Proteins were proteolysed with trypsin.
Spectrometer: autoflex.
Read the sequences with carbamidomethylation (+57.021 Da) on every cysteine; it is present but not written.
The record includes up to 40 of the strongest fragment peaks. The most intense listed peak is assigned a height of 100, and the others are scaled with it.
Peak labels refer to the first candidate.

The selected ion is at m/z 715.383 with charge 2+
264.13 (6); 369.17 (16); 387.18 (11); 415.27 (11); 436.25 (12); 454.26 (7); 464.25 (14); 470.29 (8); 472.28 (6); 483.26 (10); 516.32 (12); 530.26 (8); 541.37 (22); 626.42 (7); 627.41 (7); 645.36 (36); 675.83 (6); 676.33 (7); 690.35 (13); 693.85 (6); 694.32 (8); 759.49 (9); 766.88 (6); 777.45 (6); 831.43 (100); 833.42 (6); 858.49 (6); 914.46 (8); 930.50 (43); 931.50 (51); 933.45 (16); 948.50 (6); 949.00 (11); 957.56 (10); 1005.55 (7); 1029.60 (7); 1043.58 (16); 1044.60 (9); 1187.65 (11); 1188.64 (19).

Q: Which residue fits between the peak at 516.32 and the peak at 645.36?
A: Observed 129.04, residue mass 129.04, matched to glutamate (E).

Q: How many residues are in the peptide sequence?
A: 12 residues.

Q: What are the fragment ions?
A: 369.17 b4-H2O; 387.18 b4; 516.32 y4; 645.36 y5; 831.43 y6; 914.46 b8; 930.50 y7; 1043.58 y8; 1187.65 y10

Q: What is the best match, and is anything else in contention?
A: ELGSLVWELLDR
Match confidence: 99%
Lower-ranked matches: none in contention

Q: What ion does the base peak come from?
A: It is y6 at m/z 831.43: the last 6 residues (WELLDR), charge 1+.

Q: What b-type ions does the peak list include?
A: b4 and b8.